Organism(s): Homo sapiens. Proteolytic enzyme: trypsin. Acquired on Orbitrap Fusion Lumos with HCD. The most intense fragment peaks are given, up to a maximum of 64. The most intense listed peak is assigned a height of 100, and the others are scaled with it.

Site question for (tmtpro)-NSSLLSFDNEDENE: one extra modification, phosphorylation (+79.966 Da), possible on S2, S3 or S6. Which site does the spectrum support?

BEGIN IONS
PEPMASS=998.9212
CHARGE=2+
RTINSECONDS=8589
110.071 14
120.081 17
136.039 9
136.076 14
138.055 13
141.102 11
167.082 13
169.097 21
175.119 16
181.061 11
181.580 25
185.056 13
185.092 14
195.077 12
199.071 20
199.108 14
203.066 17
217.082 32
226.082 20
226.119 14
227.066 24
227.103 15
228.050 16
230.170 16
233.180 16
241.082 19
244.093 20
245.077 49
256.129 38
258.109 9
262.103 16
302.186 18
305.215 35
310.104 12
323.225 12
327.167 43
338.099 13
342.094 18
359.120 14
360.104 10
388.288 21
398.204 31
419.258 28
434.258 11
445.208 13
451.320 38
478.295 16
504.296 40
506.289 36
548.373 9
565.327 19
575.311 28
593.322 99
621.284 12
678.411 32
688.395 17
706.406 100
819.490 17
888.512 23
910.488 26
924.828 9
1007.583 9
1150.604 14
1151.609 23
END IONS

Localized to S6: (tmtpro)-NSSLLS(ph)FDNEDENE. Putting the modification on S6 matches b3 at 593.322, b4 at 706.406 and b5 at 819.490; putting it on S3 does not. ion(s): b2 at 506.289, b3 at 593.322 and b4 at 706.406 | fits: S6 | does not fit: S2.

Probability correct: 98%
Fragment annotation: imm(F) at 120.081, y2-H2O at 244.093, y2-NH3 at 245.077, y2 at 262.103, tag ion at 305.215, int. DNE at 359.120, b1 at 419.258, a2 at 478.295, b2 at 506.289, a3 at 565.327, b3-H2O at 575.311, b3 at 593.322, a4 at 678.411, b4-H2O at 688.395, b4 at 706.406, b5 at 819.490, b6-H3PO4 at 888.512, b8-H3PO4 at 1150.604